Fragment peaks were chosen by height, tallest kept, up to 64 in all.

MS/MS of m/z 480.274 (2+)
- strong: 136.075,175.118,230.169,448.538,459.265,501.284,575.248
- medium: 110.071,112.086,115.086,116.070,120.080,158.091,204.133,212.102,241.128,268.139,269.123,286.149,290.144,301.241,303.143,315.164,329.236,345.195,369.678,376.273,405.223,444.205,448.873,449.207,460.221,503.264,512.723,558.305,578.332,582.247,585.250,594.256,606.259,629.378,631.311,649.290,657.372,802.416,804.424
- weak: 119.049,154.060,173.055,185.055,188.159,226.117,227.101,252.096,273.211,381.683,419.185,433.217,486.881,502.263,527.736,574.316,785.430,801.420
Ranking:
1. [TMT6plex]-VGDGVQR	high, 95%
Modified residues: a TMT 6/10/11-plex tag on the N-terminus
Share of listed intensity explained: 32%
Cleavages seen: 5 of 6
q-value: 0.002
Precursor neutral mass: 958.533 Da
Residues whose order the peaks leave open: G2-D3
Fragment ions: 112.086 = immonium R-NH3, 158.091 = y1-NH3, 175.118 = y1, 230.169 = whole tag, 286.149 = y2-NH3, 301.241 = a1, 329.236 = b1, 459.265 = y4, 501.284 = b3, 558.305 = b4, 629.378 = a5, 631.311 = y6, 657.372 = b5, 785.430 = b6

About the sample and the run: The study's record names Mus musculus and Rattus norvegicus. Protease for the digest: trypsin. Instrument = Q Exactive HF.